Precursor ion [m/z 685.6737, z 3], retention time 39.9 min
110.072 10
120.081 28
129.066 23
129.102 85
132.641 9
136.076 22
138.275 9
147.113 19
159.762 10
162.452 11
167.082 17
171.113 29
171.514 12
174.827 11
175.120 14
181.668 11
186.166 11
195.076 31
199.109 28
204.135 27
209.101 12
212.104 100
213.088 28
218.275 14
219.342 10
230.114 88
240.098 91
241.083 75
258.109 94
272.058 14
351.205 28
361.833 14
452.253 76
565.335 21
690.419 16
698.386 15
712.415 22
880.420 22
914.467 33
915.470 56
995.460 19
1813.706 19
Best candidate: QEPTNSQIDKSDFITFGK [0.90]
Formula: C90H139N23O32 | Monoisotopic mass: 2053.9956 Da | Mass error: +1.8 ppm | Intensity explained: 61%
Peaks accounted for:
147.11  y1
204.14  y2
351.21  y3
452.25  y4
565.34  y5
712.42  y6
914.47  y8
258.11  b2
129.10  y1-H2O
240.10  b2-H2O
241.08  b2-NH3
880.42  b8-H2O
995.46  b9-H2O
230.11  a2
171.11  internal-PT-CO
199.11  internal-PT
120.08  F immonium

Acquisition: Biological source: Homo sapiens. Proteins were cut into peptides with trypsin. Fragmentation mode: HCD.